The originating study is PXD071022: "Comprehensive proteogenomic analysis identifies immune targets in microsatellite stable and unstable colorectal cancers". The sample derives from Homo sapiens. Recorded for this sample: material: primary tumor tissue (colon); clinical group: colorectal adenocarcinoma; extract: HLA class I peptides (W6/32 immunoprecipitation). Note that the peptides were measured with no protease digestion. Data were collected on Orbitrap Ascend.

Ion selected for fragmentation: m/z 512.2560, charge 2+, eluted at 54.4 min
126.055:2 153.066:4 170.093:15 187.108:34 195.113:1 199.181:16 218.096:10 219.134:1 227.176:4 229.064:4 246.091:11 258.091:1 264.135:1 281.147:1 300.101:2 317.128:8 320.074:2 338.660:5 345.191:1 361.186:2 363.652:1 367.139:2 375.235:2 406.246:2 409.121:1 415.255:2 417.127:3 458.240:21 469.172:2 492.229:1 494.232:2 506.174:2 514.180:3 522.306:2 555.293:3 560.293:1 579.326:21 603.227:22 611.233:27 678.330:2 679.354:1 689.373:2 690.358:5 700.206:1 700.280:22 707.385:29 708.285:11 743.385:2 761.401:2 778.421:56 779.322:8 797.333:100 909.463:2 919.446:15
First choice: NMAQGFRTV
Reliability: 99%
Modifications: none; Mass error: +0.7 ppm; Explained intensity: 32%; Bond coverage: 7 of 8; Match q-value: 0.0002; Protein match: 2'-5'-oligoadenylate synthase 3 (OAS3, Q9Y6K5); Residues the ladder does not order: T8-V9
Matched peaks: y7 778.421; y6 707.385; y5 579.326; b2 246.091; a2 218.096; b3 317.128; y6-NH3 690.358; b2-NH3 229.064; b3-NH3 300.101; y8 909.463; y3 375.235; y4 522.306; y6-H2O 689.373; y7-NH3 761.401; y6-H2O^2 345.191; y2 219.134